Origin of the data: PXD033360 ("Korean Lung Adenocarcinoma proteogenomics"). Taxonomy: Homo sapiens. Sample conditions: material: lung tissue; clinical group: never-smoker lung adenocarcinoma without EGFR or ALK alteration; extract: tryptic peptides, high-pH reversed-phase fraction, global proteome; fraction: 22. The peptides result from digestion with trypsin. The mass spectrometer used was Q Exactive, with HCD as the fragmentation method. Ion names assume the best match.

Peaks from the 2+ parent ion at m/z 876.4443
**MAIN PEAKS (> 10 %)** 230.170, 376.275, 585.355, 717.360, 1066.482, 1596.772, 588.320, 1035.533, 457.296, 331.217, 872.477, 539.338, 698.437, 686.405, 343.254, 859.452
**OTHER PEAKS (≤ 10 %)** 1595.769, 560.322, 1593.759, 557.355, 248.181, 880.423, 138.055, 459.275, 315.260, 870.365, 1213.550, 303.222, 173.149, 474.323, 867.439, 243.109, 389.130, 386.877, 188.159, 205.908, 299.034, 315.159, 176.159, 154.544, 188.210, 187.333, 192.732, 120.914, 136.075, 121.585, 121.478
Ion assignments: imm. Y = 136.075 | cleaved tag = 230.170 | a1 = 303.222 | b1 = 331.217 | y1 = 376.275 | b2 = 459.275 | y2 = 539.338 | a3 = 560.322 | b3 = 588.320 | y3 = 686.405 | b4 = 717.360 | precursor-H2O 2+ = 867.439 | y5 = 872.477 | b5 = 880.423 | y6 = 1035.533 | b7 = 1066.482 | b8 = 1213.550
First choice: [TMT6plex]-TQEEYGEFYK[TMT6plex] (99%)
Molecular formula: C75[13C]8H120N14[15N]2O25; Explained intensity: 59%; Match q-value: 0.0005; Termini: one end was not made by the enzyme